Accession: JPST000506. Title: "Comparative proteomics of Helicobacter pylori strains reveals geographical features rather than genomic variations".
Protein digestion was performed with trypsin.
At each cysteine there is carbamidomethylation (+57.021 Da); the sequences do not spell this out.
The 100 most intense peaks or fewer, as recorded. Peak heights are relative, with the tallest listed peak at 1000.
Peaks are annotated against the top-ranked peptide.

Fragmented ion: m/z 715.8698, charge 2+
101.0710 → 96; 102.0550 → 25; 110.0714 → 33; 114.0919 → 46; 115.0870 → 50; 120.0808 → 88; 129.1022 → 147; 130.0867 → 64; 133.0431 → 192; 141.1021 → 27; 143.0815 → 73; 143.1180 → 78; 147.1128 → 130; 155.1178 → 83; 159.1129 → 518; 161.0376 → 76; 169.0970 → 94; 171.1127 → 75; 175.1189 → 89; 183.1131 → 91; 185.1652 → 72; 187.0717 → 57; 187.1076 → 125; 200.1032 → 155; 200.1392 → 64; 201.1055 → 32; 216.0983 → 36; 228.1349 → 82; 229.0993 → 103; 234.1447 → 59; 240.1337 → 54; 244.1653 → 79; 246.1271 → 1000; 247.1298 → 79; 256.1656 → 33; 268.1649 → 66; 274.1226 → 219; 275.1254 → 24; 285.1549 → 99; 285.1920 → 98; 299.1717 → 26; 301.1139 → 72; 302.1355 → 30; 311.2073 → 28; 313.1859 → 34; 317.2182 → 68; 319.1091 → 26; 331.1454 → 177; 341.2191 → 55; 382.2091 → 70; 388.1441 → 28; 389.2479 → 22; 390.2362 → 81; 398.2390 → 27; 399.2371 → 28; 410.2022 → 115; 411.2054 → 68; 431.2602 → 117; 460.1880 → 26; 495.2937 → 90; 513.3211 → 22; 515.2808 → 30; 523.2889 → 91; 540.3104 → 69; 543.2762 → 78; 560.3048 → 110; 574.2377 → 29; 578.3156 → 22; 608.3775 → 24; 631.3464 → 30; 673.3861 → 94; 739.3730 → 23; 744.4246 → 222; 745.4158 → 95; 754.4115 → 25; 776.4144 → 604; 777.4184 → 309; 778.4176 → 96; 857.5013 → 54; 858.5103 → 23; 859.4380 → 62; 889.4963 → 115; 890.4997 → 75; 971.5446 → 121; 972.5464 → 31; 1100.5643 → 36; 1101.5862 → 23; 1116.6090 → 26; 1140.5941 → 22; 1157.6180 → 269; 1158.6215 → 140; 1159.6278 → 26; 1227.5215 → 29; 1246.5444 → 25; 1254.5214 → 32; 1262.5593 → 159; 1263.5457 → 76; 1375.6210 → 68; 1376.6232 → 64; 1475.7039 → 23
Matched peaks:
mz,ion
147.11,y1
317.22,y3
431.26,y4
560.30,y5
673.39,y6
744.42,y7
857.50,y8
971.54,y9
1157.62,y11
274.12,b2
331.15,b3
460.19,b4
574.24,b5
129.10,y1-H2O
130.09,y1-NH3
543.28,y5-NH3
1140.59,y11-NH3
133.04,a1
246.13,a2
285.15,int. NGL
299.17,int. NLA
301.11,int. GEN
102.06,Imm-E
247.13,a2 iso1
275.13,b2 iso1
858.51,y8 iso1
972.55,y9 iso1
1158.62,y11 iso1
1159.63,y11 iso2
First choice: CLGENLALENGLK 99%
Modifications: only the fixed ones
Formula: C60H103N17O21S
Cleavages seen: 10 of 12
From protein: Quinolinate synthase (nadA, O25910)
Protein positions: 162-174
Protein's organism: Helicobacter pylori
Observed mass: 1429.725 Da
Order not fixed by the main ion series: C1-L2, G11-L12
Probably co-isolated: AAGLNLIPTSTGVSK (2+), giving b2 143.08, b3 200.10, y2 234.14, b4 313.19, y4 390.24, b6 540.31, y6 578.32, y8 776.41, y9 889.50